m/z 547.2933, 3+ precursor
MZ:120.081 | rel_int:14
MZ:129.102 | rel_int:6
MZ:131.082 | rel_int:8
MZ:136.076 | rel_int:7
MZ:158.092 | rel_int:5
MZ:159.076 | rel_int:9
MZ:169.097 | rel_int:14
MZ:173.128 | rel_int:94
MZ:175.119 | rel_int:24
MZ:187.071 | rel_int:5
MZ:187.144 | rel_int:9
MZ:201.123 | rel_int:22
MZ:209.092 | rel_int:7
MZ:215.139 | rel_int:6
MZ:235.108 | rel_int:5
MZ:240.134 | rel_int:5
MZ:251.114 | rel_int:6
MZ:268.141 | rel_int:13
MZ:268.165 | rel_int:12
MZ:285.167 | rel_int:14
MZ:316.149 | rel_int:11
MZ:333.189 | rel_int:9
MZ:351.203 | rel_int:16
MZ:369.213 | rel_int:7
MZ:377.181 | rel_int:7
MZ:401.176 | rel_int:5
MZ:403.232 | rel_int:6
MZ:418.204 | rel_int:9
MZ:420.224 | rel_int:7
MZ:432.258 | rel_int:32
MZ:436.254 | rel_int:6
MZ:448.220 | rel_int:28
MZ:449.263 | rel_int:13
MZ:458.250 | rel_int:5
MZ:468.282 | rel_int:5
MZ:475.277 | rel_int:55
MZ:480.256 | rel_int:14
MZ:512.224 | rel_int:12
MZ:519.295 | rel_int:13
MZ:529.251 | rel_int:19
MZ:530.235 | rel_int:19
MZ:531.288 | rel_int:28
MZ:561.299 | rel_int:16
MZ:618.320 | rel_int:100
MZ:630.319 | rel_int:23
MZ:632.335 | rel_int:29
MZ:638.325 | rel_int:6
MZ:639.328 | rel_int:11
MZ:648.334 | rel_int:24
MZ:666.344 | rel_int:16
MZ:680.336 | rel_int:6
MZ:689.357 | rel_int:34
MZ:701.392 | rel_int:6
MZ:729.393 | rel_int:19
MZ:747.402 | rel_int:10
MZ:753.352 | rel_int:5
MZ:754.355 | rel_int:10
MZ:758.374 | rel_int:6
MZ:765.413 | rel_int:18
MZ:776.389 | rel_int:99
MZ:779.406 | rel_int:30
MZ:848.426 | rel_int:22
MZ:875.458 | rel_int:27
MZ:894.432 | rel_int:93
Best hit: EPAPAVTVVSAGEGSLR - very high
Elemental formula: C70H118N20O25
Precursor mass error: +0.2 ppm
Explained intensity: 40%
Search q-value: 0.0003
Protein's organism: Candidatus Nitrosocaldus
Order taken from the database: E1-T7, G14-L16
Explained peaks: 175.12 (y1) | 432.26 (y4) | 561.30 (y5) | 618.32 (y6) | 689.36 (y7) | 776.39 (y8) | 875.46 (y9) | 666.34 (b7) | 765.41 (b8) | 158.09 (y1-NH3) | 758.37 (y8-H2O) | 209.09 (b2-H2O) | 377.18 (b4-H2O) | 448.22 (b5-H2O) | 648.33 (b7-H2O) | 747.40 (b8-H2O) | 240.13 (internal APA) | 268.17 (internal PAV) | 369.21 (internal PAVT) | 436.25 (internal PAPAV) | 468.28 (internal PAVTV)

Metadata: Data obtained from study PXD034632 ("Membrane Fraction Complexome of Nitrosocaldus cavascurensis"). Sample: Candidatus Nitrosocaldus cavascurensis. The study investigates the subunit composition of the archaeal ammonia monooxygenase (AMO) complex using blue-native PAGE complexome profiling of membrane protein complexes. This dataset covers the thermophilic ammonia-oxidizing archaeon Nitrosocaldus cavascurensis, grown as a bioreactor batch culture; selected gel bands from one membrane preparation were analysed by mass spectrometry. Sample details: material: cell membrane fraction; medium: freshwater medium with 1 mM ammonium chloride and 1 mM pyruvate; setting: bioreactor batch culture at 68 °C, pH 7.0; extract: n-dodecyl-beta-D-maltoside solubilized membrane proteins, blue-native PAGE gel bands. Peptides were generated by digestion with trypsin. Instrument of acquisition: Q Exactive HF. Multiply charged fragments may be listed at their singly charged m/z, since the data were charge-deconvoluted.